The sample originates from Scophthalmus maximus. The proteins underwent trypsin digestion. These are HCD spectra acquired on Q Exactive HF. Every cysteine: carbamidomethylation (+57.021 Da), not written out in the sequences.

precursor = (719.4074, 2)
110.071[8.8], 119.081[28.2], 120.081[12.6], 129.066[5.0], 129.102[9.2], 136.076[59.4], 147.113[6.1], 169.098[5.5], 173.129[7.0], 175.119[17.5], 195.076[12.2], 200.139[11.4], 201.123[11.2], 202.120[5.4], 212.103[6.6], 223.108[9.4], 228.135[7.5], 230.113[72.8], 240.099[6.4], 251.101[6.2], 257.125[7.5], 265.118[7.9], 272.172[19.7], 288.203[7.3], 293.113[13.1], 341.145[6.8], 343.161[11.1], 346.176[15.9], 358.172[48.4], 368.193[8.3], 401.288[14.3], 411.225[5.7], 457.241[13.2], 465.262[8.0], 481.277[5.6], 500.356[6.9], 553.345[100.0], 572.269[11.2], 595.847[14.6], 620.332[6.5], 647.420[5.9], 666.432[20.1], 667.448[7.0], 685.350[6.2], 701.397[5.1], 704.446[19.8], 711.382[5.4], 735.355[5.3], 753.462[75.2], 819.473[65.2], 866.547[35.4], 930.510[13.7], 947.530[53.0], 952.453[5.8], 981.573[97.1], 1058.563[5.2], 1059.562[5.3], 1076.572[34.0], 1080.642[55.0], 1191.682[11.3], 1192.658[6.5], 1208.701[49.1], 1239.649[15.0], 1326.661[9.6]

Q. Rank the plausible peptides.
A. TQQVDISIPALPR [0.99]

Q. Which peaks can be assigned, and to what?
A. 175.119: y1+; 272.172: y2+; 553.345: y5+; 666.432: y6+; 753.462: y7+; 866.547: y8+; 981.573: y9+; 1080.642: y10+; 1208.701: y11+; 230.113: b2+; 358.172: b3+; 457.241: b4+; 572.269: b5+; 685.350: b6+; 1191.682: y11-NH3+; 595.847: y11-H2O++; 212.103: b2-H2O+; 341.145: b3-NH3+; 202.120: a2+; 169.098: internal PA; 173.129: internal IS-CO; 200.139: internal QV-CO; 201.123: internal IS; 228.135: internal QV; 257.125: internal QQ; 343.161: internal QVD